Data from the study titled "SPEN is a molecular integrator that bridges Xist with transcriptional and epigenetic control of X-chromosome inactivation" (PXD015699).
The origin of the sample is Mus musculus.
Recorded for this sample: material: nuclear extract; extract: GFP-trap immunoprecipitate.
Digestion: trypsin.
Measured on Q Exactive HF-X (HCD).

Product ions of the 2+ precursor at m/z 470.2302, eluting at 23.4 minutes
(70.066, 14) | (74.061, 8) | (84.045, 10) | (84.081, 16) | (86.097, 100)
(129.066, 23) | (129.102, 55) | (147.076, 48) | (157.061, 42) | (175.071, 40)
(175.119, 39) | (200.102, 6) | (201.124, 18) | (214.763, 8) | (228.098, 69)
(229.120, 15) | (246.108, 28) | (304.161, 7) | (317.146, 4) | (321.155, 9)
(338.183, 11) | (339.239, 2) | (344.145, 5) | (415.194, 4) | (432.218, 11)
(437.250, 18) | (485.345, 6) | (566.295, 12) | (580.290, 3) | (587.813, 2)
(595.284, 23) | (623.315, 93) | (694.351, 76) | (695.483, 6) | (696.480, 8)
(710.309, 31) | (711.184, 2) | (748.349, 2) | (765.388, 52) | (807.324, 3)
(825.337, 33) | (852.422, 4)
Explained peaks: y_1 +R at 175.12 | y_2 +Y at 338.18 | y_3 +V at 437.25 | y_4 +E at 566.30 | y_5 +G at 623.32 | y_6 +A at 694.35 | y_7 +A at 765.39 | y_8 +S at 852.42 | b_2 +SS at 175.07 | b_3 +A at 246.11 | b_4 +A at 317.15 | y_2-NH3 at 321.16 | b_2-H2O at 157.06 | b_3-H2O at 228.10 | a_2 at 147.08 | int AG at 129.07 | int AAG at 200.10 | int EV-CO at 201.12 | int EV at 229.12 | Imm-E-H2O at 84.05
ID: SSAAGEVYR, probability 0.99
Mods: none
Calculated mass: 938.4458 Da
Share of listed intensity explained: 64%
Backbone bonds with an ion: 8 of 8
Protein: Nuclear receptor corepressor 1 (Ncor1, Q60974)
Residues whose order the peaks leave open: none